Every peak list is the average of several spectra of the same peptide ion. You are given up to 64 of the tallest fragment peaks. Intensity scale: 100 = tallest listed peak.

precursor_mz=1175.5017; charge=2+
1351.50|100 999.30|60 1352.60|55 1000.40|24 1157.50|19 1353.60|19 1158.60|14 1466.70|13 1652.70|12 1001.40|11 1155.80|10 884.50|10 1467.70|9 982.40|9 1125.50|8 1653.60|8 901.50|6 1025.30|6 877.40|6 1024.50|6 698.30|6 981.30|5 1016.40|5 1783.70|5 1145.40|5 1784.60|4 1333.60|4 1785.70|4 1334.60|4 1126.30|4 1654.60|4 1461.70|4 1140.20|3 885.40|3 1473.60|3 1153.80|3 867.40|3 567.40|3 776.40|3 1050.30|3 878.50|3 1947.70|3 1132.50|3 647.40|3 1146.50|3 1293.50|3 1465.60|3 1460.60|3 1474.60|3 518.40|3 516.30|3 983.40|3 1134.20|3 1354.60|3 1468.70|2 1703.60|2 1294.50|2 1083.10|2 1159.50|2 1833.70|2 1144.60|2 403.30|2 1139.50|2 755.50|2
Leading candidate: HLANMMGEDPETFTEEDIDR
Match confidence: almost certain, 99%
Elemental formula: C97H148N26O38S2
Residues the ladder does not order: H1-M5, G7-E8, P10-E11, I18-R20
Fragment ions:
y_3 403.30
y_4 518.40
y_5 647.40
y_6 776.40
y_7 877.40
y_8 1024.50
y_9 1125.50
y_11 1351.50
y_12 1466.70
y_14 1652.70
y_15 1783.70
b_5 567.40
b_6 698.30
b_8 884.50
b_9 999.30
b_13 1473.60
b_15 1703.60
b_17 1947.70
y_11-H2O 1333.60
b_8-NH3 867.40
b_9-H2O 981.30
b_9-NH3 982.40
y_7 isotope 878.50
b_8 isotope 885.40
b_9-NH3 isotope 983.40
b_9 isotope 1000.40
y_9 isotope 1126.30
y_11 isotope 1352.60
y_12 isotope 1467.70
b_13 isotope 1474.60
y_14 isotope 1653.60
y_15 isotope 1784.60

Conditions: The sample material stems from Rattus norvegicus. Fragmentation by CID. Expect fragment mass errors of up to 0.5 m/z.